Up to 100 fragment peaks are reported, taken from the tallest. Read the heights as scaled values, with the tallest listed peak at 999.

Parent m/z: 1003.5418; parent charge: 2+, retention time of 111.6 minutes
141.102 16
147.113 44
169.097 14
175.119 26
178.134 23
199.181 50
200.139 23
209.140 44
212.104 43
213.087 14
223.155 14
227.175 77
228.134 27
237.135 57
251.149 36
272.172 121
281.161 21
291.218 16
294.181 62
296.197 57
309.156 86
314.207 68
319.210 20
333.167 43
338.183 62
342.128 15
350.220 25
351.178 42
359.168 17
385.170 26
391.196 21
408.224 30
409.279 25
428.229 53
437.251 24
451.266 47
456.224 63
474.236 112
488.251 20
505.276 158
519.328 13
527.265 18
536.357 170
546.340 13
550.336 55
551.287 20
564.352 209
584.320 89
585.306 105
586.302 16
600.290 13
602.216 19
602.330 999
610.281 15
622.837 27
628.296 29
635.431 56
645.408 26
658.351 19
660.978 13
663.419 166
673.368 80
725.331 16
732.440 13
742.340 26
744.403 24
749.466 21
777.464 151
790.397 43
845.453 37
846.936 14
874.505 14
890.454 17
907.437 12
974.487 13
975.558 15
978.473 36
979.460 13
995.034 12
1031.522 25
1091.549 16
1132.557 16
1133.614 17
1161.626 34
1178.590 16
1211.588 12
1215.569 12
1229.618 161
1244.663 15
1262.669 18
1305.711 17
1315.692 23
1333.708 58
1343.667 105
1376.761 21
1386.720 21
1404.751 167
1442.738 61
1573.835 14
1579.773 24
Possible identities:
1. ILSLHVNPTGETAAPPNFK	0.99
Modifications: none
Mass error: +2.9 ppm
Explained intensity: 79%
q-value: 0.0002
Protein match: Nematode cuticle collagen N-terminal domain-containing protein (col-184, Q19470)
Position in protein: 60-78
Annotation: 147.113 [y1 +K] | 294.181 [y2 +F] | 408.224 [y3 +N] | 505.276 [y4 +P] | 602.330 [y5 +P] | 673.368 [y6 +A] | 744.403 [y7 +A] | 845.453 [y8 +T] | 974.487 [y9 +E] | 1031.522 [y10 +G] | 1132.557 [y11 +T] | 1229.618 [y12 +P] | 1343.667 [y13 +N] | 1442.738 [y14 +V] | 1579.773 [y15 +H] | 790.397 [y15(2+)] | 846.936 [y16(2+) +L] | 890.454 [y17(2+) +S] | 227.175 [b2 +IL] | 314.207 [b3 +S] | 564.352 [b5 +LH] | 663.419 [b6 +V] | 777.464 [b7 +N] | 874.505 [b8 +P] | 975.558 [b9 +T] | 1161.626 [b11 +GE] | 1262.669 [b12 +T] | 1333.708 [b13 +A] | 1404.751 [b14 +A] | 391.196 [y3-NH3] | 488.251 [y4-NH3] | 585.306 [y5-NH3] | 296.197 [b3-H2O] | 409.279 [b4-H2O] | 546.340 [b5-H2O] | 645.408 [b6-H2O] | 1244.663 [b12-H2O] | 622.837 [b12-H2O(2+)] | 1315.692 [b13-H2O] | 658.351 [b13-H2O(2+)] | 1386.720 [b14-H2O] | 199.181 [a2] | 536.357 [a5] | 749.466 [a7] | 1305.711 [a13] | 1376.761 [a14] | 995.034 [prec-NH3(2+)] | 141.102 [int AP-CO] | 169.097 [int AP] | 209.140 [int HV-CO] | 212.104 [int NP] | 223.155 [int LH-CO] | 237.135 [int HV] | 251.149 [int LH] | 309.156 [int PPN] | 338.183 [int SLH] | 350.220 [int LHV] | 351.178 [int HVN] | 385.170 [int PTGE] | 437.251 [int SLHV] | 451.266 [int LSLH] | 456.224 [int PPNF]

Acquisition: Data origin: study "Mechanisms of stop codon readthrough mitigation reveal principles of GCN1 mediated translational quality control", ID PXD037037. Organisms in this study: Caenorhabditis elegans and Homo sapiens. The digest was prepared with trypsin. The peptide ions were fragmented by HCD; the mass spectrometer was Q Exactive HF.